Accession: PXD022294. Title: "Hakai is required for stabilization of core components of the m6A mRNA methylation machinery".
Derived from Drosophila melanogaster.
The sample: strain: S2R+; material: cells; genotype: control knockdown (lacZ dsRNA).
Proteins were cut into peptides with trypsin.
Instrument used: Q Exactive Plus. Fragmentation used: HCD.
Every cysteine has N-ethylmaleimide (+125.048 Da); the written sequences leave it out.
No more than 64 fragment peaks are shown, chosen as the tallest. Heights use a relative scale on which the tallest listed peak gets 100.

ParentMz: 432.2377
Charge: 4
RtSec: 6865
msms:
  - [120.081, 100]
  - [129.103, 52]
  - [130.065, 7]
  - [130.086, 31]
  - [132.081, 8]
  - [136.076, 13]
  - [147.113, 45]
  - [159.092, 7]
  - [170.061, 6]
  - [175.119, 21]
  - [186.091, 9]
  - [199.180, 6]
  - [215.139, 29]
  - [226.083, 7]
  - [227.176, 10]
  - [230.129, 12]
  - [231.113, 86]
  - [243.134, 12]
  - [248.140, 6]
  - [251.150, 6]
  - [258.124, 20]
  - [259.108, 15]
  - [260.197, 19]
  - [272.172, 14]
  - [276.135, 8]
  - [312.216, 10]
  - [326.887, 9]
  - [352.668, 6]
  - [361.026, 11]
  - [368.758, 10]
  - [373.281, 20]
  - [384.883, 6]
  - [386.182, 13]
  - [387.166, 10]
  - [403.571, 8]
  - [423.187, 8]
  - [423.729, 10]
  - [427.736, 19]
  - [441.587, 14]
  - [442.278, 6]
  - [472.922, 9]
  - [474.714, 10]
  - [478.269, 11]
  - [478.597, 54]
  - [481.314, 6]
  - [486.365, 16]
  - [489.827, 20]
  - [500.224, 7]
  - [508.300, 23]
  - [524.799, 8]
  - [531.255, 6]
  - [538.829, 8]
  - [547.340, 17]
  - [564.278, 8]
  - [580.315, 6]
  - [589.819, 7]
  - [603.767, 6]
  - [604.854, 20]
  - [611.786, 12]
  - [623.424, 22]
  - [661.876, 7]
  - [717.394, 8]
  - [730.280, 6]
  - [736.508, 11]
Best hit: QFQNDDNKLHLLLK
ID confidence: near certain
Chemical formula: C77H124N22O23; Mass error: +0.4 ppm; Backbone bonds with an ion: 11 of 13; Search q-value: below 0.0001; Measured neutral mass: 1724.922 Da; Stretches of unproven order: Q1-F2, N7-K8
Identified fragments: 147.113 is y1, 260.197 is y2, 373.281 is y3, 486.365 is y4, 623.424 is y5, 312.216 is y5^2, 736.508 is y6, 368.758 is y6^2, 489.827 is y8^2, 326.887 is y8^3, 547.340 is y9^2, 604.854 is y10^2, 403.571 is y10^3, 661.876 is y11^2, 441.587 is y11^3, 276.135 is b2, 129.103 is y1-18, 130.086 is y1-17, 481.314 is y8-17^2, 538.829 is y9-17^2, 717.394 is y12-17^2, 258.124 is b2-18, 259.108 is b2-17, 386.182 is b3-18, 387.166 is b3-17, 500.224 is b4-18, 730.280 is b6-18, 611.786 is b10-18^2, 248.140 is a2, 427.736 is precursor-18^4, 199.180 is internal-LL-28, 227.176 is internal-LL, 251.150 is internal-LH, 120.081 is F immonium